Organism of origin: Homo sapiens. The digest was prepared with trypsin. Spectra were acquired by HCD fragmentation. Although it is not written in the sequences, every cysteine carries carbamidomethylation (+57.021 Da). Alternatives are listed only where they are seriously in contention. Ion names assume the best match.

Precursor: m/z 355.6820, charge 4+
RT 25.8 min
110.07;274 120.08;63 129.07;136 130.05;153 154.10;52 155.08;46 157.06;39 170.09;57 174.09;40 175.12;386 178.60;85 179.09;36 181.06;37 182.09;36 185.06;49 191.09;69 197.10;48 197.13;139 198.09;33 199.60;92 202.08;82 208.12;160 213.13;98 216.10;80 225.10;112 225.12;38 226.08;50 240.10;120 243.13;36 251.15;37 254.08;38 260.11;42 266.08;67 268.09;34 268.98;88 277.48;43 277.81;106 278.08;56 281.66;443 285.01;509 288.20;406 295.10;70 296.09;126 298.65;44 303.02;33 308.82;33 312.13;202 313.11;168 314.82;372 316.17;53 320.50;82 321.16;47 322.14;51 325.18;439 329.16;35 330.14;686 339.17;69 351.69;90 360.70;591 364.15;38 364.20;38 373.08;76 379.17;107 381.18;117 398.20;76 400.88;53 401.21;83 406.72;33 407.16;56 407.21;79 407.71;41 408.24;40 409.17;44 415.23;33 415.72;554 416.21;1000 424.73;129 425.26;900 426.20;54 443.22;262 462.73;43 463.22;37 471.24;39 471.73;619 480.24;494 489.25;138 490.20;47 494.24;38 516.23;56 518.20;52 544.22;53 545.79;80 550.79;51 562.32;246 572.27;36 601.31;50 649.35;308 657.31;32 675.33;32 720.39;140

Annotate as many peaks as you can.
416.21 (y7-NH3(2+)), 425.26 (y3), 330.14 (b3), 360.70 (y6(2+)), 415.72 (y7-H2O(2+)), 480.24 (y8-H2O(2+)), 281.66 (y4(2+)), 325.18 (y5(2+)), 288.20 (y2), 175.12 (y1), 649.35 (y5), 110.07 (H immonium), 443.22 (b4), 562.32 (y4), 312.13 (b3-H2O), 313.11 (b3-NH3), 720.39 (y6), 489.25 (y8(2+)), 424.73 (y7(2+)), 225.10 (internal SH), 213.13 (y3(2+)), 351.69 (y6-H2O(2+)), 202.08 (b2), 216.10 (internal SQ), 545.79 (y9(2+)), 426.20 (b4-NH3), 316.17 (y5-H2O(2+)), 601.31 (y10-NH3(2+)), 185.06 (b2-NH3), 197.10 (internal SH-CO), 408.24 (y3-NH3), 174.09 (a2), 225.12 (internal IE-H2O), 364.20 (y9(3+)), 251.15 (internal HL), 572.27 (b5), 243.13 (internal IE), 198.09 (internal SQ-H2O), 415.23 (a4)

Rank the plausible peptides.
NSQIEQASHHLR
Confidence: 0.99
Lower-ranked matches: -

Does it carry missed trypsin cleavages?
The peptide contains none.

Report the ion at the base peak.
Ion y7-NH3(2+) is the peak at m/z 416.21: the last 7 residues (QASHHLR), charge 2+ after loss of ammonia.

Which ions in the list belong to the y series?
y1, y2, y3, y4, y5, y6, y7, y8 and y9.

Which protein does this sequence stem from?
Cell adhesion molecule CEACAM21 (CEACAM21, Q3KPI0), residues 128 to 139.